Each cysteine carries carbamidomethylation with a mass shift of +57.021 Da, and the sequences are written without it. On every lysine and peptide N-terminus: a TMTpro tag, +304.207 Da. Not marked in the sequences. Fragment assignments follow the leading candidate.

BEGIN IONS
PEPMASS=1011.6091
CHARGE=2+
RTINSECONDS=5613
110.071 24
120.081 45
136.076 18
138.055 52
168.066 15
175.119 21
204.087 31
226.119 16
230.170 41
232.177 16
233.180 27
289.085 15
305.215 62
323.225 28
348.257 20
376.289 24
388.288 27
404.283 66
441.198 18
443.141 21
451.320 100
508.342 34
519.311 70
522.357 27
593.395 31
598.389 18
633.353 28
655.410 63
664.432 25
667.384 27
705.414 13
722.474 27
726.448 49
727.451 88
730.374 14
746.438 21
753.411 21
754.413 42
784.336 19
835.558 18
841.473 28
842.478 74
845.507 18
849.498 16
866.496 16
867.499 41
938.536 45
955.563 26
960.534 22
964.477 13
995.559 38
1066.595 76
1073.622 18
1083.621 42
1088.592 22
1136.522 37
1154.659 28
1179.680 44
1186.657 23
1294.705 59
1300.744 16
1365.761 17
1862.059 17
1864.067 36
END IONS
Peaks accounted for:
  305.215 whole tag
  376.289 a1
  404.283 b1
  451.320 y1
  508.342 y2
  633.353 b3
  722.474 y4
  746.438 b4
  835.558 y5
  845.507 b5
  960.534 b6
  1088.592 b7
  1300.744 b9
Possible sequences:
- VNDIVDQVITIGK - 0.98
Precursor mass error: +0.9 ppm | Matched intensity: 22% | Bond coverage: 10 of 12 | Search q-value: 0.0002 | Organism: Rattus norvegicus | Measured neutral mass: 2021.204 Da | Residues whose order the peaks leave open: N2-D3, T10-I11

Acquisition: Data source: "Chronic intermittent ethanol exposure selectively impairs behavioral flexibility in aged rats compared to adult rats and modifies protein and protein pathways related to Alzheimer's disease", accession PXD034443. Species sampled: Rattus norvegicus. For digestion, trypsin was used. Spectrometer: Q Exactive HF.